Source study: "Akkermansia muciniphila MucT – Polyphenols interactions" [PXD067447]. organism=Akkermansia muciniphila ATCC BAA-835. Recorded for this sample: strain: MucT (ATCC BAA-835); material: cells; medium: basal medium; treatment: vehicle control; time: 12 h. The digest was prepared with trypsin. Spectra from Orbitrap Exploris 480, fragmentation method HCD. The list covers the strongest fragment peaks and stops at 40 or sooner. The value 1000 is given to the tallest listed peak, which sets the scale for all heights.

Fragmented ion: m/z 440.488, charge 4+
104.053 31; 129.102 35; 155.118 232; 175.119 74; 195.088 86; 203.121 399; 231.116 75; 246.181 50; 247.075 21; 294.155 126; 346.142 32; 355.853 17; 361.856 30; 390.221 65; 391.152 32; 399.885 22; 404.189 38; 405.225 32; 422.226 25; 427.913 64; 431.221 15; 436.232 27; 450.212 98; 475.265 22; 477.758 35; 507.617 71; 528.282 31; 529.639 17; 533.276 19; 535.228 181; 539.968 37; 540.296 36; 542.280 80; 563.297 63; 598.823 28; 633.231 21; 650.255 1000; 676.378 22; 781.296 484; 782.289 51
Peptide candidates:
#1 REGRPTEKEILTC[Propionamide]R: 0.40
Measured neutral mass: 1757.923 Da
Annotation: [(450.21, "y3"), (542.28, "b9^2+"), (175.12, "y1"), (563.30, "y4"), (477.76, "b8^2+"), (361.86, "b9^3+"), (598.82, "b10^2+"), (436.23, "prec-NH3^4+"), (676.38, "y5"), (533.28, "b9-H2O^2+")]